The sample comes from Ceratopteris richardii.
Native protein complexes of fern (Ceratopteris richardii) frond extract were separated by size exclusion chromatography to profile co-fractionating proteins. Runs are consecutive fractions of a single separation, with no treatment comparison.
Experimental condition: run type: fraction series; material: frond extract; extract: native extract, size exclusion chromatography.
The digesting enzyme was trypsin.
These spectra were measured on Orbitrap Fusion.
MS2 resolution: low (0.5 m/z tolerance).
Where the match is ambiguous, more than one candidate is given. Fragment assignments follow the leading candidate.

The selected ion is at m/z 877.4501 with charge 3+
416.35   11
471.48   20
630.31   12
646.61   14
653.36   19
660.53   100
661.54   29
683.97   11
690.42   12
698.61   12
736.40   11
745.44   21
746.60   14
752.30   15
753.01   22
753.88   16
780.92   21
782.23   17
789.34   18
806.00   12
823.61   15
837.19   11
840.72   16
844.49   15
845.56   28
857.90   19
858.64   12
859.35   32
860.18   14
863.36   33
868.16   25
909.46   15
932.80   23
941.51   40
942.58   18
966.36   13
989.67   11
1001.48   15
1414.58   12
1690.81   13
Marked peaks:
416.35	y3 +IQR
630.31	y5 +TI
745.44	y6 +D
844.49	y7 +V
941.51	y8 +P
471.48	y8(2+)
1414.58	y13
789.34	y14(2+) +Y
932.80	y17(2+) +AES
989.67	y18(2+) +I
653.36	b6
966.36	b9 +IAE
845.56	b16(2+)
942.58	y8 13C
Possible peptides:
#1 TKQPVVIAESYGGDDEPVDTIIQR - very strong, 99%
Mods: none
Matched intensity: 33%
Bond coverage: 10 of 23
Source protein: Flavodoxin-like domain-containing protein (KP509_22G003200, A0A8T2S5E4)
Neutral mass: 2629.328 Da